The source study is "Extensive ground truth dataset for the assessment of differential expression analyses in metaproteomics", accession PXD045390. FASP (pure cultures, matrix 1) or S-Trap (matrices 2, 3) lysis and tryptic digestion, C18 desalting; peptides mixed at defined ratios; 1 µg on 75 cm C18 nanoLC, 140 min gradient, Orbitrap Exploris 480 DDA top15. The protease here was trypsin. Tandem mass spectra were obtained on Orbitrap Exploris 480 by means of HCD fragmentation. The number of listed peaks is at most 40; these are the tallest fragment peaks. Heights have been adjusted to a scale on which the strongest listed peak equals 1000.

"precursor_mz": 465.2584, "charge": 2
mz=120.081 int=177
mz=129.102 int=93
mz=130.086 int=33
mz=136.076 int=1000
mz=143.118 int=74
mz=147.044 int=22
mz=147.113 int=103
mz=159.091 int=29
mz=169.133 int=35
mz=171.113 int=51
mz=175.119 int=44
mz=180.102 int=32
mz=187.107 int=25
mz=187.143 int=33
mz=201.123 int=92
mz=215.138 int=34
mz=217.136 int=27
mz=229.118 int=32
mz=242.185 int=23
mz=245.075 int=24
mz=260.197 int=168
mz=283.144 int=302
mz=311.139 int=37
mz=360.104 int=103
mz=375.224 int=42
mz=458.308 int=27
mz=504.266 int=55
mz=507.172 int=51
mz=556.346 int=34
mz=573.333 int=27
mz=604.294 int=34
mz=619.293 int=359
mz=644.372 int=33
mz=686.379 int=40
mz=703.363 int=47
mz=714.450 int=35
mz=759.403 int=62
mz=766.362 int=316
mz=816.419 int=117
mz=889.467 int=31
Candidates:
* LGDADALVR, probability 0.90
Modified residues: none
Matched intensity: 11%
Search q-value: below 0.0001
From protein: Transmembrane cation transporter (pRL120088, Q1M515)
Organism: Rhizobium johnstonii
Neutral mass: 928.502 Da
Order taken from the database: A6-V8
Ion assignments: 143.118 a2, 171.113 b2, 175.119 y1, 458.308 y4, 573.333 y5, 644.372 y6, 759.403 y7, 816.419 y8
Another precursor seems to contribute: YFDEDLK, 2+, precursor 465.22. Ions: 147.113 y1, 260.197 y2, 311.139 b2, 375.224 y3, 504.266 y4, 619.293 y5, 766.362 y6